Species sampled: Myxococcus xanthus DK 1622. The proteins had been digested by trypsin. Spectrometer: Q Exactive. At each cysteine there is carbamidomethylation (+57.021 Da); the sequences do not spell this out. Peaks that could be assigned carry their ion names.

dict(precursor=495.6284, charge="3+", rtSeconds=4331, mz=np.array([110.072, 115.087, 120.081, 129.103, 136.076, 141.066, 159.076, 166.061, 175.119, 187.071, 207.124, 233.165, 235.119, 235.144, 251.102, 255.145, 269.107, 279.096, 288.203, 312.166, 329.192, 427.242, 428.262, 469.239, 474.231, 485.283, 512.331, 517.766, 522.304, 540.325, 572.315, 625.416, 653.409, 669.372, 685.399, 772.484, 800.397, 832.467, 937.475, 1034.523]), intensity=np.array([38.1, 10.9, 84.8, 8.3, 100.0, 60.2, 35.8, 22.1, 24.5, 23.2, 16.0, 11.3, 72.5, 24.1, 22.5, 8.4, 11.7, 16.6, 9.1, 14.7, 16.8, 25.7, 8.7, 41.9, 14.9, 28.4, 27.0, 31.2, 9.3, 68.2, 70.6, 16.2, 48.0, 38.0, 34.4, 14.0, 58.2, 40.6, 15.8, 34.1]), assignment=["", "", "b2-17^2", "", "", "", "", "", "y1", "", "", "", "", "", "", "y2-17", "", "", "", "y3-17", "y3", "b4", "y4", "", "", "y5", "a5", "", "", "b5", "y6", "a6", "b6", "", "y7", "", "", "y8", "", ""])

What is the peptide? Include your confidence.
RVGNLLFLSGVGPR
Reliability: very strong
Other candidates: none
Probable second peptide in the scan: ADYVPHMFAYLR (3+, m/z 494.91): 187.07 (b2), 288.20 (y2), 522.30 (y4), 669.37 (y5), 937.48 (y7), 1034.52 (y8)